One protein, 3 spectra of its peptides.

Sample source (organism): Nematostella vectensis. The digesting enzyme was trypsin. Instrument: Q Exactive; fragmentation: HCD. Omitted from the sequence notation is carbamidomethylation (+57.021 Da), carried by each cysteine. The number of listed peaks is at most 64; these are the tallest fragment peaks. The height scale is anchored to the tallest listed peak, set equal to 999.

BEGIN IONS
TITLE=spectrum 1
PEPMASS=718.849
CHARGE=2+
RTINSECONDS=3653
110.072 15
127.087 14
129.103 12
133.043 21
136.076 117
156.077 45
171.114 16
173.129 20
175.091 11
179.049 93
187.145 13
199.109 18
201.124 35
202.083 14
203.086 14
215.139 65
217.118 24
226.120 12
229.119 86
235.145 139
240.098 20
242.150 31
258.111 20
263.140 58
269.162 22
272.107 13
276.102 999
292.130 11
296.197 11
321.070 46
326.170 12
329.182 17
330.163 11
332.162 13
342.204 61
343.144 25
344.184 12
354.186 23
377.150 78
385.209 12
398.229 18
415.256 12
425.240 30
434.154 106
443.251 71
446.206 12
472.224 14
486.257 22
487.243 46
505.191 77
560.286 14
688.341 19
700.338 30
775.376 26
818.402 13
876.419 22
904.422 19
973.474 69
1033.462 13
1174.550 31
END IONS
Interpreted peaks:
  156.077 y1
  269.162 y2
  560.286 y4
  688.341 y6
  775.376 y7
  876.419 y8
  973.474 y9
  487.243 y9²⁺
  1174.550 y11
  263.140 b2
  332.162 b3-H2O
  446.206 b4-H2O
  235.145 a2
  292.130 GAY internal
  110.072 immonium H
  136.076 immonium Y
ID: YVSNPTSGAYQLH
Match probability: 99%
Lower-ranked matches: -

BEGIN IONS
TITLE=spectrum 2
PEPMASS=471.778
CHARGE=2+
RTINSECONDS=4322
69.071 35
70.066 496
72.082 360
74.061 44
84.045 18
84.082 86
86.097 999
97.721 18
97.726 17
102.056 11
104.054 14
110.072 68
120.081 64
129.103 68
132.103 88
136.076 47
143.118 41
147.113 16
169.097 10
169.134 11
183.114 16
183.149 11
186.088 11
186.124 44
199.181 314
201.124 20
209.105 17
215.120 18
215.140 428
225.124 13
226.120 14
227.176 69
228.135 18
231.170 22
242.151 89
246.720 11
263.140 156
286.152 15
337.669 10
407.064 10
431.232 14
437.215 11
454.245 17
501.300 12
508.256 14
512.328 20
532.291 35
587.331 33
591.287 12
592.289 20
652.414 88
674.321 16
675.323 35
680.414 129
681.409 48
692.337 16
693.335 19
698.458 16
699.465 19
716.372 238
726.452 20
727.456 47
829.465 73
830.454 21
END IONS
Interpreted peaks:
  263.140 y2
  431.232 y4
  587.331 y5
  716.372 y6
  829.465 y7
  227.176 b2
  512.328 b4
  680.414 b6
  199.181 a2
  652.414 a6
  169.097 PA internal
  286.152 ER internal
  454.245 ERPA internal
  70.066 immonium P
  84.045 immonium E-H2O
  86.097 immonium L/I
  102.056 immonium E
  120.081 immonium F
ID: LIERPAPF
Match probability: 95%
Lower-ranked matches: -

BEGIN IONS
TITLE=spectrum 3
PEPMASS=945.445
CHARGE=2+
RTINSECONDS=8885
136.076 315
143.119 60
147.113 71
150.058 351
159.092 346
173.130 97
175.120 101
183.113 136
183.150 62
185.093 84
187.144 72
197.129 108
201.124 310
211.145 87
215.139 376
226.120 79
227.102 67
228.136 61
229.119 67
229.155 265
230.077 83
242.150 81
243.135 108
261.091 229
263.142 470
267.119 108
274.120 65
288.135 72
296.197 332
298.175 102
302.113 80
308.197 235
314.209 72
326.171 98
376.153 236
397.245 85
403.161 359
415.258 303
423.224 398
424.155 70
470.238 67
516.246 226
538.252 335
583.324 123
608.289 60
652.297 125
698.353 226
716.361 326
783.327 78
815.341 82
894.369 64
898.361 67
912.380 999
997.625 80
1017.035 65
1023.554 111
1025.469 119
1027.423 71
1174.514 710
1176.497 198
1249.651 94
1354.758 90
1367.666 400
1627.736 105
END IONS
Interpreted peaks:
  150.058 y1
  263.142 y2
  1174.514 y11
  201.124 b2
  314.209 b3
  415.258 b4
  716.361 b6
  1023.554 b9
  1367.666 b13
  1627.736 b15
  183.113 b2-H2O
  296.197 b3-H2O
  397.245 b4-H2O
  583.324 b5-H2O
  698.353 b6-H2O
  173.130 a2
  230.077 DGG internal
  308.197 PPI internal
  326.171 PID internal
  403.161 TWD internal
  423.224 DPPI internal
  516.246 LTWD internal
  538.252 PPIDD internal
  159.092 immonium W
ID: VTLTWDPPIDDGGMEIM
Match probability: 99%
Lower-ranked matches: -

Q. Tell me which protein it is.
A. Uncharacterized protein (NEMVEDRAFT_v1g241557, A7RYG4).

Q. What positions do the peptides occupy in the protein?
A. YVSNPTSGAYQLH (68-80), LIERPAPF (204-211), VTLTWDPPIDDGGMEIM (527-543).

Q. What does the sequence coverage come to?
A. Residues covered: 38; residues in the protein: 760; coverage: 5%.